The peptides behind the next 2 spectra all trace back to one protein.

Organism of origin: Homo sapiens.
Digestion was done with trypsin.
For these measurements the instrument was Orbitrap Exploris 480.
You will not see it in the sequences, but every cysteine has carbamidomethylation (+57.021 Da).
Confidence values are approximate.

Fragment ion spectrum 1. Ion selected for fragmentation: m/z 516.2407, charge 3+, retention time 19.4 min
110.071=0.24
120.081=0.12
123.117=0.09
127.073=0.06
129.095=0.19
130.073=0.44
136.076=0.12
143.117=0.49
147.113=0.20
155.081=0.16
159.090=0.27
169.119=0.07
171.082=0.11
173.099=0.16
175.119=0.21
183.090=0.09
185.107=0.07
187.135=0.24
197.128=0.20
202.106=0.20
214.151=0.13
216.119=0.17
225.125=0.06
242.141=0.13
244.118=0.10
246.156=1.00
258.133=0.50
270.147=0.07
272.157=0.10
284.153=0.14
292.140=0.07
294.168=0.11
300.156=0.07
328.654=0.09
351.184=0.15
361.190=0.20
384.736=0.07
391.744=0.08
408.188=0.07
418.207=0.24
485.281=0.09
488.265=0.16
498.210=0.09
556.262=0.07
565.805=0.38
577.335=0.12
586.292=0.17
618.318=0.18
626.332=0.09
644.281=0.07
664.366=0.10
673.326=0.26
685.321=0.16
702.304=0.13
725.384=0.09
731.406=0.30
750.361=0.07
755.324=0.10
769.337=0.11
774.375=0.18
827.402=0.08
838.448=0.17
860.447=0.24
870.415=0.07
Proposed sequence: QLGCGWATSAPGN(+0.98)AR 0.99
Annotated peaks: 159.090 (Imm-W), 175.119 (y1), 225.125 (b2-NH3), 246.156 (y2), 258.133 (y5(2+)), 328.654 (y7-NH3(2+)), 418.207 (y4), 498.210 (b5-H2O), 586.292 (y6), 644.281 (y13-H2O(2+)), 673.326 (y7), 702.304 (b6), 755.324 (b7-H2O), 774.375 (y8), 827.402 (y9-H2O)

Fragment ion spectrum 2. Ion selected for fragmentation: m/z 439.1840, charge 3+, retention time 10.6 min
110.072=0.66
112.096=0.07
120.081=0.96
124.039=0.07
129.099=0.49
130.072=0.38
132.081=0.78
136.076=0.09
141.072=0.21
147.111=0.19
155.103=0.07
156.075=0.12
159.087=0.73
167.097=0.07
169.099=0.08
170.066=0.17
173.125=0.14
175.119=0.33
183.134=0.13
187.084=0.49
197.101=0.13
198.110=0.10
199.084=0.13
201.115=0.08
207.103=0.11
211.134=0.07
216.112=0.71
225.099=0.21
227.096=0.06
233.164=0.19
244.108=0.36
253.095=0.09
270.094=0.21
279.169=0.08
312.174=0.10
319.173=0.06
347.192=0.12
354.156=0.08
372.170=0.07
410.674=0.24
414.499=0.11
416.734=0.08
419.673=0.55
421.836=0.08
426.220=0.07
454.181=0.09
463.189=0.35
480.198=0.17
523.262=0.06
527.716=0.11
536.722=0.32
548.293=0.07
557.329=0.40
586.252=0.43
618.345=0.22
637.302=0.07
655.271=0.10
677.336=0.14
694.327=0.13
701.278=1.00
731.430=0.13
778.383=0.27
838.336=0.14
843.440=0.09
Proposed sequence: GWFSHN(+0.98)CNHR 0.99
Annotated peaks: 110.072 (Imm-H), 120.081 (Imm-F), 175.119 (y1), 216.112 (a2), 225.099 (int SH), 244.108 (b2), 253.095 (int HN(+0.98)), 312.174 (y2), 419.673 (y6(2+)), 426.220 (y3), 454.181 (y7-H2O(2+)), 463.189 (y7(2+)), 527.716 (y8-H2O(2+)), 536.722 (y8(2+)), 586.252 (y4), 701.278 (y5), 838.336 (y6)

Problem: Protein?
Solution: Scavenger receptor cysteine-rich domain-containing protein DMBT1 (DMBT1, Q9UGM3).